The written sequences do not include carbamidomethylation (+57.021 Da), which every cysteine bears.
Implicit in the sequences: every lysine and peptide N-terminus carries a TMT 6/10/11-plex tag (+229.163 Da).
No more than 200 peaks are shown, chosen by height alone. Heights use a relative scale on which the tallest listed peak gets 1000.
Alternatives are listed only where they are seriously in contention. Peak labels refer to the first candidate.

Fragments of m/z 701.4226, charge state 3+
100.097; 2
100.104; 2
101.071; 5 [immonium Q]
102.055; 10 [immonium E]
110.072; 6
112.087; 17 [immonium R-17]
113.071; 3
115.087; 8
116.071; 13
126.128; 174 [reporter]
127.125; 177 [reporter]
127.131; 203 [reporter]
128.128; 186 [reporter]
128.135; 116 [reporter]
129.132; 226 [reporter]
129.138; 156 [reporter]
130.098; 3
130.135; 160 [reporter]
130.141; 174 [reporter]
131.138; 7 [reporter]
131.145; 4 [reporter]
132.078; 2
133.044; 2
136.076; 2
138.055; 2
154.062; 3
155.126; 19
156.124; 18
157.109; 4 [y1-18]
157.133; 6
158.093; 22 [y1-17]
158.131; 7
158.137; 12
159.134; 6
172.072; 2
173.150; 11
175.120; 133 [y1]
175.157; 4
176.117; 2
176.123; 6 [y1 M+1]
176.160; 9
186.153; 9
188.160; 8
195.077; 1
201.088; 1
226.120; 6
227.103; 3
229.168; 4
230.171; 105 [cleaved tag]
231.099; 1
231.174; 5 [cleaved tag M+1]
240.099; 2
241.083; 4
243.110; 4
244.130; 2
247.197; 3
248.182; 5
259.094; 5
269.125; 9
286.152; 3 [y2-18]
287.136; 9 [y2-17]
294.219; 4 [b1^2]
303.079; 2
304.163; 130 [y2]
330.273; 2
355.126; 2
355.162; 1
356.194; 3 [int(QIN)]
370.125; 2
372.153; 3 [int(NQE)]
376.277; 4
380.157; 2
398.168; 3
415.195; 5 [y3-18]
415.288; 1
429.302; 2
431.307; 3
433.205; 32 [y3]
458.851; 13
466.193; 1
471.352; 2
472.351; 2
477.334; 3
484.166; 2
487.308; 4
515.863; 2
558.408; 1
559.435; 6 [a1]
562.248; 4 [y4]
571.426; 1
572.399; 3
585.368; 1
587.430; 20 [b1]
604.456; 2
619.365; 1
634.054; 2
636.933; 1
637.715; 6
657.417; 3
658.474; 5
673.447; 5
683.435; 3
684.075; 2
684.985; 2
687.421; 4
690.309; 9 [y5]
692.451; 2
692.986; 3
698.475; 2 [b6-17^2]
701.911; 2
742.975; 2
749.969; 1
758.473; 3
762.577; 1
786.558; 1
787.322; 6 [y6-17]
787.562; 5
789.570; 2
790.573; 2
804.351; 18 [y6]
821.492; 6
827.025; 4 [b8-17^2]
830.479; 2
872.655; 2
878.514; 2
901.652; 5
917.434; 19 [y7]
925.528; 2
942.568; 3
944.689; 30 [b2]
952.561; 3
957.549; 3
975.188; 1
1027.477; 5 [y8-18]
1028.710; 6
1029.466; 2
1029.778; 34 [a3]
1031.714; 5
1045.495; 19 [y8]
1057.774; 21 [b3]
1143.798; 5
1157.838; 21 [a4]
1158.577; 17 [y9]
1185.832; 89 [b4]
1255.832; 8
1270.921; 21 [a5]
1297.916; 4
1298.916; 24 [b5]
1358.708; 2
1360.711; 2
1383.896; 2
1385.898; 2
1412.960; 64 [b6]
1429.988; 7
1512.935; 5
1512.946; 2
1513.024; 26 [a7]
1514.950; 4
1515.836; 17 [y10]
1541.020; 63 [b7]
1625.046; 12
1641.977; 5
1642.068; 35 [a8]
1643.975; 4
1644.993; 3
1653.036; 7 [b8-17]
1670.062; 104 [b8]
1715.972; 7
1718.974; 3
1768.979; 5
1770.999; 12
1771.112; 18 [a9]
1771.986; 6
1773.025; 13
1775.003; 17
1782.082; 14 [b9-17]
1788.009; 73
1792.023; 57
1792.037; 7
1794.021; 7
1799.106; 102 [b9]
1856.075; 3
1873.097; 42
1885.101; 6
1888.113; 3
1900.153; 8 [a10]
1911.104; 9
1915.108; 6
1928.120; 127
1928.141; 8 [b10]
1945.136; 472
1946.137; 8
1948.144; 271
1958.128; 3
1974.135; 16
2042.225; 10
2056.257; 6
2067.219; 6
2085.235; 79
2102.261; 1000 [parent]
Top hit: KKIQINQEEER
Estimated confidence: very strong, 99%
PTMs: only the fixed ones; Elemental formula: C83[13C]12H163N22[15N]3O27; Calculated mass: 2101.2464 Da; Precursor error: -0.2 ppm; Taxon: Homo sapiens; Order taken from the database: none

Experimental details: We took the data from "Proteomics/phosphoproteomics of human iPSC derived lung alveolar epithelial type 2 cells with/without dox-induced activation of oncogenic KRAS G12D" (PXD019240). The biological source of the sample is Homo sapiens. Proteolytic enzyme: trypsin. The instrument in this experiment was Q Exactive HF-X. Where isotope peaks gave a fragment's charge, it was converted to its singly charged m/z.